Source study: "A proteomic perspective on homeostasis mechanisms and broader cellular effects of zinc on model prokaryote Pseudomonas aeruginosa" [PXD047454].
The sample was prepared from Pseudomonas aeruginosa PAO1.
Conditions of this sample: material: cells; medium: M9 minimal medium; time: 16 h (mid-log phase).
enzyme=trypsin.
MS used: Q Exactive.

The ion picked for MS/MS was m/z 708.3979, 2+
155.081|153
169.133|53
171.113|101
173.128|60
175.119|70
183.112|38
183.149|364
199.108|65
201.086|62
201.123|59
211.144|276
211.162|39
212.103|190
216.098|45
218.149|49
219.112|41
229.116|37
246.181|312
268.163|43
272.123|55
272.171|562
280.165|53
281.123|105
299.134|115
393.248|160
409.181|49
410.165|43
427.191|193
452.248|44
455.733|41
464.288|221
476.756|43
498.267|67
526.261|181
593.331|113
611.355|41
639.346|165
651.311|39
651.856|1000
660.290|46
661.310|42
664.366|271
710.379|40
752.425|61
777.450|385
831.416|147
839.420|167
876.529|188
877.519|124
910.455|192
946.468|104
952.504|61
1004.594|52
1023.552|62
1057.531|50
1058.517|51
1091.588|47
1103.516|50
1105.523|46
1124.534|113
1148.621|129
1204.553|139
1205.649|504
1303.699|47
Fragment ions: 246.181 (y2 +VK); 393.248 (y3 +F); 464.288 (y4 +A); 593.331 (y5 +E); 664.366 (y6 +A); 777.450 (y7 +L); 876.529 (y8 +V); 1004.594 (y9 +Q); 1148.621 (y11 +GS); 1205.649 (y12 +G); 651.856 (y13²⁺ +P); 211.144 (b2 +LP); 268.163 (b3 +G); 639.346 (b7); 752.425 (b8 +L); 952.504 (b10 +AE); 1023.552 (b11 +A); 183.149 (a2); 611.355 (a7); 155.081 (int. PG); 201.086 (int. AE); 212.103 (int. PGG); 216.098 (int. SQ); 219.112 (int. AF); 272.123 (int. AEA); 299.134 (int. PGGS); 427.191 (int. PGGSQ); 526.261 (int. PGGSQV)
Sequence: LPGGSQVLAEAFVK
Confidence: 99%
Modified residues: none
Formula: C65H106N16O19
Monoisotopic mass: 1414.7820 Da
Share of listed intensity explained: 64%
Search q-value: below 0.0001
From protein: Tryptophan 2-monooxygenase (PA0421, Q9I692)
Precursor neutral mass: 1414.781 Da
Order taken from the database: G4-S5, V13-K14